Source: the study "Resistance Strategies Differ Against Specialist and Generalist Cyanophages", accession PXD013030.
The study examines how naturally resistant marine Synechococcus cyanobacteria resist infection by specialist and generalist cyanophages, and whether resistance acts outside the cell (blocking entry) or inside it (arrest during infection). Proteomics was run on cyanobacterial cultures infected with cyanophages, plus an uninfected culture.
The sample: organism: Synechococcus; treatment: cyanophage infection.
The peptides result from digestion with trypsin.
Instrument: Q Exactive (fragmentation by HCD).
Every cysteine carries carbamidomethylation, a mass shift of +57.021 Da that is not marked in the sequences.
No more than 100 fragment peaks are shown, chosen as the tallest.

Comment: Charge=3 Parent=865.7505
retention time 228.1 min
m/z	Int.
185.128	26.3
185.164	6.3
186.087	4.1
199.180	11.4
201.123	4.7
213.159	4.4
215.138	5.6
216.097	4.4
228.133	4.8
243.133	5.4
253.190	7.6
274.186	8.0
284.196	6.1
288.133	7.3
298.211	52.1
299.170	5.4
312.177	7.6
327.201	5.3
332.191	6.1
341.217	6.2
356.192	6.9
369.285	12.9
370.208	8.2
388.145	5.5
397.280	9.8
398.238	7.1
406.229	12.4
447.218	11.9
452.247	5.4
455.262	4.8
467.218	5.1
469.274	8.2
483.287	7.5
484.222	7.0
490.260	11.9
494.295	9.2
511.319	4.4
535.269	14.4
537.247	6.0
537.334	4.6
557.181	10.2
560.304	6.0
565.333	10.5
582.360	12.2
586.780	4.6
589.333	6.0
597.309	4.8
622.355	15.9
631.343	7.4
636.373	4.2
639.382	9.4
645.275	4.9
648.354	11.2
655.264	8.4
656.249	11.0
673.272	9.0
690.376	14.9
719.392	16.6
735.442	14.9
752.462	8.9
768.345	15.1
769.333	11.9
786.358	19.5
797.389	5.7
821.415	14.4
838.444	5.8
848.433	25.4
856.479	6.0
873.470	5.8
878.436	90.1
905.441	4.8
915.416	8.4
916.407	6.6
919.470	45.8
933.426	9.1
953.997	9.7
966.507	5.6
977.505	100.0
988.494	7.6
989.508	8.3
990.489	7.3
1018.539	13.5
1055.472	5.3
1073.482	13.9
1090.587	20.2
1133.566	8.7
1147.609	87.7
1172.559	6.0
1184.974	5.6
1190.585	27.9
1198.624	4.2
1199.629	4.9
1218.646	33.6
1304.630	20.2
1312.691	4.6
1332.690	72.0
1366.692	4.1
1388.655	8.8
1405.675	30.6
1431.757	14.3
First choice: QTGGDDVLFGTVTNGDVAEAIESATK, probability 0.99
PTMs: none | Formula: C109H175N29O44 | Theoretical neutral mass: 2594.2348 Da | Precursor error: -2.0 ppm | Explained intensity: 23% | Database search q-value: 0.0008 | Neutral mass: 2594.230 Da
Peak annotations:
216.097 internal TGG
388.145 internal TNGD
406.229 y4
535.269 y5
557.181 b6-NH3
648.354 y6
655.264 b7-H2O
656.249 b7-NH3
673.272 b7
719.392 y7
768.345 b8-H2O
769.333 b8-NH3
786.358 b8
848.433 y8
905.441 y18²⁺
915.416 b9-H2O
916.407 b9-NH3
919.470 y9
933.426 b9
1018.539 y10
1073.482 b11-H2O
1133.566 y11
1172.559 b12-H2O
1304.630 y13
Looks chimeric with: IALVNAGIVGMTVSEVR, charge 2, m/z 864.98; its peaks: b2 185.128, y2 274.186, b3 298.211, b4 397.280, y4 490.260, b5 511.319, b6 582.360, b7 639.382, y6 690.376, b8 752.462, y7 821.415, y8 878.436, y9 977.505, y10 1090.587, y11 1147.609, y12 1218.646, y13 1332.690, y14 1431.757